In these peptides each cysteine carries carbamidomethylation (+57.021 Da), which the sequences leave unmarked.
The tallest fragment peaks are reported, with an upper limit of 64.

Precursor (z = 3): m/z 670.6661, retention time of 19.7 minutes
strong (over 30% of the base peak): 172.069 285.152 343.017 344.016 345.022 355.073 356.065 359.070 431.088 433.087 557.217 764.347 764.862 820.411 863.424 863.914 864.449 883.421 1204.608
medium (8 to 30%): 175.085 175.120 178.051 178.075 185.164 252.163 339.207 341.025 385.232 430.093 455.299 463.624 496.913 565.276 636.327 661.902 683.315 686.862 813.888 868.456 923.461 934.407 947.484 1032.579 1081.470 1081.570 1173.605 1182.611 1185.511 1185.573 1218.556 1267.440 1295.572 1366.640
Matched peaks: 172.07 b2; 285.15 b3; 764.35 y13^2+; 813.89 y14^2+; 820.41 y7; 863.42 b8; 1204.61 y11
Hits:
* NGLVVYCGDVITEEGKEK | 0.90
Calculated monoisotopic mass: 2008.9776 Da
Mass error: -0.5 ppm
Matched intensity: 22%
Backbone bonds with an ion: 7 of 17
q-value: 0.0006

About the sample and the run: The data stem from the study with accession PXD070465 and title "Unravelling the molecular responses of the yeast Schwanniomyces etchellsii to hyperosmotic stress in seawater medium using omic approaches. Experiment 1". The proteins underwent trypsin digestion. What were the spectra measured on? TripleTOF 6600+.